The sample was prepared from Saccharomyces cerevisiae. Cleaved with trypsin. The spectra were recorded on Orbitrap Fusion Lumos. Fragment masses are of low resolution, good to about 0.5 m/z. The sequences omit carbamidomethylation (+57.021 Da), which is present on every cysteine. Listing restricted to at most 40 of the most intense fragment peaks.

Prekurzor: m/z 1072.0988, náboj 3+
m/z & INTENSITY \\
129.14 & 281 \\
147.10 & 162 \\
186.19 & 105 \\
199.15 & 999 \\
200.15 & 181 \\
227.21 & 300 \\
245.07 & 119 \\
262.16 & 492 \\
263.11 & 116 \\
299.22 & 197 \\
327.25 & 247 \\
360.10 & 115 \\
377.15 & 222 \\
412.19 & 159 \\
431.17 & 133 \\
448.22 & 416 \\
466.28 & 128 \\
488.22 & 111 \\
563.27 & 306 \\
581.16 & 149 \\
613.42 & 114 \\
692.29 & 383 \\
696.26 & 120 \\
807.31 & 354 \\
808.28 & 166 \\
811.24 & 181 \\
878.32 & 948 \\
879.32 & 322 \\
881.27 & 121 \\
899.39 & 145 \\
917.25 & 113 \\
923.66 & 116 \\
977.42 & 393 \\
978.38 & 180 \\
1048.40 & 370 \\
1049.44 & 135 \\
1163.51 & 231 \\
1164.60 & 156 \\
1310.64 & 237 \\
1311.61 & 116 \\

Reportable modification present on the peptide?
Yes. Reportable: phosphorylation on S6 and phosphorylation on S13.

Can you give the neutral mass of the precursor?
In daltons, 3213.275, from (m/z − 1.00728) × 3.

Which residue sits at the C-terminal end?
Lysine, K.

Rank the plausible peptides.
{"LIQGLS(+79.97)DDDDAKS(+79.97)EQEFDAVADEDADDK": "high"}

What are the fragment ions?
129.14 = y(1)-H2O; 147.10 = y(1); 199.15 = a(2); 227.21 = b(2); 245.07 = y(2)-NH3; 262.16 = y(2); 327.25 = a(3); 360.10 = y(3)-NH3; 377.15 = y(3); 412.19 = b(4); 431.17 = y(4)-NH3; 448.22 = y(4); 563.27 = y(5); 692.29 = y(6); 807.31 = y(7); 808.28 = y(7) isotope; 878.32 = y(8); 879.32 = y(8) isotope; 977.42 = y(9); 978.38 = y(9) isotope; 1048.40 = y(10); 1049.44 = y(10) isotope; 1163.51 = y(11); 1164.60 = y(11) isotope; 1310.64 = y(12); 1311.61 = y(12) isotope